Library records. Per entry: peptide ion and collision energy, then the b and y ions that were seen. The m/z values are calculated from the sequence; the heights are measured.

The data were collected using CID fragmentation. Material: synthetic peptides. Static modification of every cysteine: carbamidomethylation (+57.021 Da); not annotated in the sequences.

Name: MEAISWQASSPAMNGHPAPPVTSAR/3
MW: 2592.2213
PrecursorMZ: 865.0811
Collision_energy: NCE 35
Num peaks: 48
246.156 1 y2
261.090 2 b2
267.156 1 y5^2+
332.127 8 b3
333.188 1 y3
364.208 1 y7^2+
434.236 1 y4
445.212 5 b4
448.253 1 y9^2+
532.244 2 b5
533.304 1 y5
545.294 1 y11^2+
602.315 3 y12^2+
630.357 1 y6
667.835 1 y13^2+
703.354 1 y14^2+
718.323 6 b6
727.410 5 y7
751.880 39 y15^2+
795.396 33 y16^2+
798.447 1 y8
838.912 57 y17^2+
846.381 8 b7
849.872 3 b16^2+
895.500 12 y9
898.398 1 b17^2+
917.419 6 b8
933.917 1 b18^2+
938.460 50 y19^2+
982.443 1 b19^2+
1004.451 4 b9
1031.500 41 y20^2+
1032.558 10 y10
1075.016 100 y21^2+
1080.504 1 b21^2+
1089.580 1 y11
1091.483 3 b10
1131.028 1 b22^2+
1188.535 1 b11
1203.623 1 y12
1210.062 1 b24^2+
1259.573 1 b12
1334.663 1 y13
1390.613 1 b13
1405.700 1 y14
1502.753 1 y15
1504.656 1 b14
1561.677 1 b15

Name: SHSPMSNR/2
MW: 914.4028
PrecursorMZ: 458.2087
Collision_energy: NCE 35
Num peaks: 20
175.119 9 y1
205.095 1 b4^2+
225.098 65 b2
254.121 3 y4^2+
270.615 1 b5^2+
289.162 2 y2
312.130 41 b3
314.131 3 b6^2+
346.163 1 y6^2+
371.153 4 b7^2+
376.194 2 y3
409.183 11 b4
414.693 15 y7^2+
507.234 2 y4
540.224 6 b5
604.287 100 y5
627.255 5 b6
691.319 98 y6
741.298 7 b7
828.378 1 y7

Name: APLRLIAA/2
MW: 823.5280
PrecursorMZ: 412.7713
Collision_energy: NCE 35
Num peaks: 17
161.092 32 y2
169.097 2 b2
274.176 2 y3
276.187 1 b5^2+
282.181 3 b3
328.726 1 y6^2+
332.729 18 b6^2+
368.247 100 b7^2+
377.253 32 y7^2+
387.260 1 y4
438.282 3 b4
543.361 3 y5
551.366 5 b5
656.445 11 y6
664.450 69 b6
735.488 16 b7
753.498 1 y7

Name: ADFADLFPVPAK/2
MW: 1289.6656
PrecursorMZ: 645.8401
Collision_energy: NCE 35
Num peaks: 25
187.071 1 b2
218.150 2 y2
315.203 87 y3
334.140 10 b3
386.242 1 y7^2+
405.177 7 b4
414.271 3 y4
443.755 1 y8^2+
479.274 1 y9^2+
511.324 80 y5
520.204 10 b5
552.808 23 y10^2+
610.322 1 y11^2+
633.288 28 b6
658.392 68 y6
771.476 20 y7
780.356 68 b7
877.409 3 b8
886.503 34 y8
957.540 12 y9
976.477 100 b9
1073.530 1 b10
1104.609 3 y10
1144.567 6 b11
1219.636 1 y11

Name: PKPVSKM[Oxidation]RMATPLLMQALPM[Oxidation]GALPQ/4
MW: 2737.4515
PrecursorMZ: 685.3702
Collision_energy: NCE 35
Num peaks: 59
213.139 1 b6^3+
226.155 2 b2
244.129 26 y2
255.158 1 b5^2+
262.151 1 b7^3+
314.185 1 b8^3+
319.205 1 b6^2+
323.208 1 b3
357.213 7 y3
357.865 2 b9^3+
381.544 1 b10^3+
415.227 1 b11^3+
422.276 2 b4
428.250 1 y4
447.577 1 b12^3+
485.272 2 y5
485.272 2 b13^3+
509.308 1 b5
522.967 1 b14^3+
536.294 1 b9^2+
566.647 1 b15^3+
609.333 4 b16^3+
622.336 2 b11^2+
632.307 4 y6
637.403 12 b6
670.707 100 b18^3+
670.862 100 b12^2+
703.058 3 b19^3+
727.405 3 b13^2+
729.360 38 y7
752.070 7 b20^3+
771.077 5 b21^3+
773.068 2 y21^3+
783.947 8 b14^2+
784.439 8 b7
806.091 2 y22^3+
838.442 2 y23^3+
842.444 29 y8
849.467 6 b15^2+
913.481 10 y9
913.496 10 b16^2+
940.540 2 b8
949.015 19 b17^2+
978.017 2 y18^2+
1005.557 17 b18^2+
1041.540 1 y10
1051.535 1 y19^2+
1054.083 1 b19^2+
1071.580 1 b9
1115.583 1 y20^2+
1127.601 1 b20^2+
1142.617 1 b10
1156.111 1 b21^2+
1172.580 1 y11
1191.630 4 b22^2+
1243.665 1 b11
1285.664 1 y12
1296.698 1 b24^2+
1495.801 1 y14

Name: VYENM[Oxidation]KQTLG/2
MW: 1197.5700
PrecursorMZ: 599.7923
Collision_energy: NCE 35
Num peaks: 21
189.123 6 y2
263.139 20 b2
290.171 4 y3
391.181 1 b6^2+
392.182 13 b3
418.230 2 y4
455.210 5 b7^2+
468.726 9 y8^2+
505.734 45 b8^2+
506.225 45 b4
546.325 10 y5
550.258 20 y9^2+
562.276 100 b9^2+
653.260 26 b5
693.360 5 y6
781.355 4 b6
807.403 24 y7
909.413 14 b7
936.445 30 y8
1010.461 28 b8
1099.509 1 y9

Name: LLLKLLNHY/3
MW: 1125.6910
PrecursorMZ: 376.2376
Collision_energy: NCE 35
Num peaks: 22
182.081 1 y1
227.175 10 b2
234.681 1 b4^2+
273.637 1 y4^2+
291.223 1 b5^2+
319.140 1 y2
330.179 1 y5^2+
340.259 1 b3
347.765 1 b6^2+
394.227 3 y6^2+
404.786 1 b7^2+
433.183 2 y3
450.769 100 y7^2+
468.354 1 b4
473.316 2 b8^2+
507.311 23 y8^2+
546.267 1 y4
581.438 1 b5
659.351 4 y5
694.523 1 b6
787.446 1 y6
808.565 1 b7

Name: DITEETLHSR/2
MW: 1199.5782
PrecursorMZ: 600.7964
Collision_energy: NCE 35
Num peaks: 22
175.119 1 y1
229.118 8 b2
262.151 15 y2
307.174 1 y5^2+
330.166 5 b3
371.696 3 y6^2+
399.210 32 y3
436.217 6 y7^2+
459.209 6 b4
470.225 1 b8^2+
486.741 100 y8^2+
512.294 20 y4
543.283 24 y9^2+
588.251 3 b5
613.342 31 y5
689.299 4 b6
742.384 41 y6
802.383 3 b7
871.427 28 y7
939.442 15 b8
972.474 43 y8
1026.474 3 b9

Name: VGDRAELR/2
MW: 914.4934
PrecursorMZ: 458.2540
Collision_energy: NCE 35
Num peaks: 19
157.097 1 b2
175.119 6 y1
250.135 1 b5^2+
272.124 2 b3
288.203 74 y2
314.656 2 b6^2+
322.696 34 y5^2+
371.198 15 b7^2+
380.209 100 y6^2+
408.720 8 y7^2+
417.246 1 y3
428.225 5 b4
488.283 6 y4
499.262 2 b5
628.305 60 b6
644.384 1 y5
741.389 8 b7
759.411 2 y6
816.432 1 y7

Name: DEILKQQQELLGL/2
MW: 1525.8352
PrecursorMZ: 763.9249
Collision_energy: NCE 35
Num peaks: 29
245.077 3 b2
302.207 7 y3
358.161 11 b3
415.292 4 y4
428.232 1 b7^2+
471.245 12 b4
492.261 1 b8^2+
544.334 6 y5
556.783 23 b9^2+
585.348 2 y10^2+
599.340 19 b5
613.325 58 b10^2+
641.890 16 y11^2+
669.867 100 b11^2+
672.393 8 y6
698.378 37 b12^2+
706.411 2 y12^2+
727.398 5 b6
800.451 3 y7
855.457 9 b7
928.510 11 y8
983.516 13 b8
1056.605 12 y9
1112.558 12 b9
1169.689 5 y10
1225.642 27 b10
1282.773 1 y11
1338.726 1 b11
1395.748 1 b12